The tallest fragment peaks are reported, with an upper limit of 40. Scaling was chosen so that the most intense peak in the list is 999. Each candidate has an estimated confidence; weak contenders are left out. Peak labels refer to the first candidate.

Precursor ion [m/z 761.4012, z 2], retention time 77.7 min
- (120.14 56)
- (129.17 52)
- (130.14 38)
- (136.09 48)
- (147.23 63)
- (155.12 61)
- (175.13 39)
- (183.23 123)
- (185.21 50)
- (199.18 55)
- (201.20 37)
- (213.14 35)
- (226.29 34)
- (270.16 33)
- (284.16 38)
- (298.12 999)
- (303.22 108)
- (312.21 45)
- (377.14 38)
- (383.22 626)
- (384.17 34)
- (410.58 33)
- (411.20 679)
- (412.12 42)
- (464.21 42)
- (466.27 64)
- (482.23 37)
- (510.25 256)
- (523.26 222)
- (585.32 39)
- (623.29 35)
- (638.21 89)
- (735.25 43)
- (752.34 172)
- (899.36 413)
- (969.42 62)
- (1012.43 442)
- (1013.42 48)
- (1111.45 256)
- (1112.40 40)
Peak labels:
120.14: immonium F
129.17: y1-H2O
136.09: immonium Y
147.23: y1
155.12: a2
183.23: b2
270.16: a3
298.12: b3
303.22: y3
383.22: a4
411.20: b4
412.12: b4 iso1
466.27: y4
482.23: a5
510.25: b5
523.26: y5
623.29: b6
638.21: y6
735.25: y7-NH3
899.36: y8
1012.43: y9
1013.42: y9 iso1
1111.45: y10
1112.40: y10 iso1
What it could be:
1) [+26.0157]-VGDIVIFNDGYGVK, 0.85
Mods: an acetaldehyde adduct on the N-terminus
Theoretical neutral mass: 1520.7875 Da
Mass error: +0.2 ppm
Bond coverage: 10 of 13
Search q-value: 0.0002
Observed mass: 1520.788 Da
Stretches of unproven order: V1-G2, F7-N8, G12-V13

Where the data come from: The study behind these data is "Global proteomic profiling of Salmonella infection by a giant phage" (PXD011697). Organism: Salmonella phage SPN3US. Recorded for this sample: material: cells; medium: M9CA medium with glucose. Proteolysis was carried out with trypsin. Tandem mass spectra were obtained on Orbitrap Fusion Lumos. Fragment masses are of low resolution, good to about 0.5 m/z.